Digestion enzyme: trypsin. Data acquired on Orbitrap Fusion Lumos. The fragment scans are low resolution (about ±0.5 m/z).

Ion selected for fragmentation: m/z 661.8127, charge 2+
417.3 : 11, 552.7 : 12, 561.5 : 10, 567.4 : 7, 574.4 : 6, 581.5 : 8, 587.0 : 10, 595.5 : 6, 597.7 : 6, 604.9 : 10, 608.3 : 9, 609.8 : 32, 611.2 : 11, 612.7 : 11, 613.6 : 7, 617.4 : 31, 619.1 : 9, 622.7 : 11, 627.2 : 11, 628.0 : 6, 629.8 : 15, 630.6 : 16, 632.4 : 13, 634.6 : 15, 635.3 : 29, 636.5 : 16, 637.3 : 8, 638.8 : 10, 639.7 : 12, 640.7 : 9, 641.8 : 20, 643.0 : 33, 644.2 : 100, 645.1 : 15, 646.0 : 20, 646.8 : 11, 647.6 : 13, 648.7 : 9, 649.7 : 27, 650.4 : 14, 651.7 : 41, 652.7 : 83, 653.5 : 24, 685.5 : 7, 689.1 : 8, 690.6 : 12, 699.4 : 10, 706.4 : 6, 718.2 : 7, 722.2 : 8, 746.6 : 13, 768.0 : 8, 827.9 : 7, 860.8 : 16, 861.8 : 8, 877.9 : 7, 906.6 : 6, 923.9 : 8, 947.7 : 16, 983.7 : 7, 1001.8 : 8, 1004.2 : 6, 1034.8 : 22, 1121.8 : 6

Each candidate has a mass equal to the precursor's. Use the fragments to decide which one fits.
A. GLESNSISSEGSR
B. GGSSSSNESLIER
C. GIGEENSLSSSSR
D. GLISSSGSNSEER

Candidate B. Matched b and y fragment ions: 2 for A, 11 for B, 1 for C and 2 for D.

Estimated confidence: 99%
Peak annotations: 417.3 is y3; 561.5 is y10 2+; 617.4 is y5; 652.7 is parent-H2O 2+; 706.4 is b8; 746.6 is y6; 860.8 is y7; 861.8 is y7 13C; 906.6 is b10; 947.7 is y8; 1034.8 is y9; 1121.8 is y10